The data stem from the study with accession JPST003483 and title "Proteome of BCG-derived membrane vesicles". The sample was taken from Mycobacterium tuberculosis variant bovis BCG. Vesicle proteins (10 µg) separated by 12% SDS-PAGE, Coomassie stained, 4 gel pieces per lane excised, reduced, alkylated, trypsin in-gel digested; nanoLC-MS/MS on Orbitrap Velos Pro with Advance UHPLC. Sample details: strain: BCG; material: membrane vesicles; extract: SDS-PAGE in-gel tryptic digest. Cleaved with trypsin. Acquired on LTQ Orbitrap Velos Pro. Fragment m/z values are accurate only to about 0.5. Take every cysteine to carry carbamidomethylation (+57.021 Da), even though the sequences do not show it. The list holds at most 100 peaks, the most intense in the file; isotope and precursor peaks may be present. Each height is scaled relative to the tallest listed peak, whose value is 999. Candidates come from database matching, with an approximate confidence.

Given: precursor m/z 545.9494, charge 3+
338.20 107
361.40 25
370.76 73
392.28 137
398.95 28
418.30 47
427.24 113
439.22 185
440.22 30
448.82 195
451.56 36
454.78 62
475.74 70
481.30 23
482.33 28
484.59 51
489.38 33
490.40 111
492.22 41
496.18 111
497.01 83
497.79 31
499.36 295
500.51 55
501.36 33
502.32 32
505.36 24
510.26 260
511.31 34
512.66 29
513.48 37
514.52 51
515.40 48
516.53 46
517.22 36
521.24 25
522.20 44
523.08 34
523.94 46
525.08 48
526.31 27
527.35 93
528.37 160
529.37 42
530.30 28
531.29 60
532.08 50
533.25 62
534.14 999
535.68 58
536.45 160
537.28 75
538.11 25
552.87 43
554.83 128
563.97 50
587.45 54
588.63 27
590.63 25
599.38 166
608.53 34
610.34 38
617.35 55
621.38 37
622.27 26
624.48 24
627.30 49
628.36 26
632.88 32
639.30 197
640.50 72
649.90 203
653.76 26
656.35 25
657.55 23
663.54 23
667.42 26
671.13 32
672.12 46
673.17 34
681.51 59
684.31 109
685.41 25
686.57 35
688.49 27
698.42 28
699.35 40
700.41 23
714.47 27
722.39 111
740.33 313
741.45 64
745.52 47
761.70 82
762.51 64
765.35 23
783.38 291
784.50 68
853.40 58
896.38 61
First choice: QQQELGVLTEATYR
Confidence in the match: 0.99
Close rivals: none found
Mods: none
Molecular formula: C70H114N20O25
Bond coverage: 8 of 13
From protein: Encapsulin nanocompartment protein Rv1762c (Rv1762c, O06797)
Protein positions: 61-74
Species: Mycobacterium tuberculosis
Observed mass: 1634.826 Da
Order not fixed by the main ion series: Q1-L5, Y13-R14
Marked peaks:
y2	338.20
b7++	392.28
y7++	427.24
y3	439.22
y3 isotope	440.22
b8++	448.82
b9-H2O++	490.40
b4-H2O	496.18
b9++	499.36
y4	510.26
y4 isotope	511.31
b10-H2O++	554.83
b11++	599.38
b5	627.30
b5 isotope	628.36
y5	639.30
b12++	649.90
b6	684.31
b6 isotope	685.41
b13-H2O++ or y6-H2O	722.39
y6	740.33
y6 isotope	741.45
b7	783.38
b7 isotope	784.50
y7	853.40